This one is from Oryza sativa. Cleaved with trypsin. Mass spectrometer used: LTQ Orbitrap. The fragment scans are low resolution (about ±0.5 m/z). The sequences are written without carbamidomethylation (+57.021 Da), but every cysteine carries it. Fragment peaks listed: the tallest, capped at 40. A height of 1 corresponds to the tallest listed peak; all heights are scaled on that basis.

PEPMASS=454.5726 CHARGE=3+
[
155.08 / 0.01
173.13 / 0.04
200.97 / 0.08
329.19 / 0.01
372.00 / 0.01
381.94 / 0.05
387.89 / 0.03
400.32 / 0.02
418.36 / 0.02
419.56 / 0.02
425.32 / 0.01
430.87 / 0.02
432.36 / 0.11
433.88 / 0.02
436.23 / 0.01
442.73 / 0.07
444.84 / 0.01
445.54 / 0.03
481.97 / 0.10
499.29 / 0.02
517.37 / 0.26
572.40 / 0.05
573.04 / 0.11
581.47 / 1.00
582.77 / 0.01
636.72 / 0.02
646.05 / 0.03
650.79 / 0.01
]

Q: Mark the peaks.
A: 418.36 [y(3) +DRK], 432.36 [y(8)^2], 481.97 [y(9)^2 +V], 517.37 [y(10)^2 +A], 581.47 [y(11)^2 +Q], 646.05 [y(12)^2 +E], 572.40 [y(11)-H2O^2], 173.13 [a(2)]

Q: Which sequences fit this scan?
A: AEQAVGSTLSDRK
Assignment confidence: 99%

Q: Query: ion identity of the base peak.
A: The peak at m/z 581.47 is assigned to y(11)^2, which represents the last 11 residues (QAVGSTLSDRK), charge 2+.

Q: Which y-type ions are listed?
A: y3, y8, y9, y10, y11 and y12.

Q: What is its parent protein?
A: Agenet domain containing protein, expressed (LOC_Os10g41030, Q8SB96), residues 192 to 204 (other genes whose proteins hold it: 2).

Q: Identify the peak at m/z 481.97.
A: mz=481.97; ion=y(9)^2; description=the last 9 residues (VGSTLSDRK), charge 2+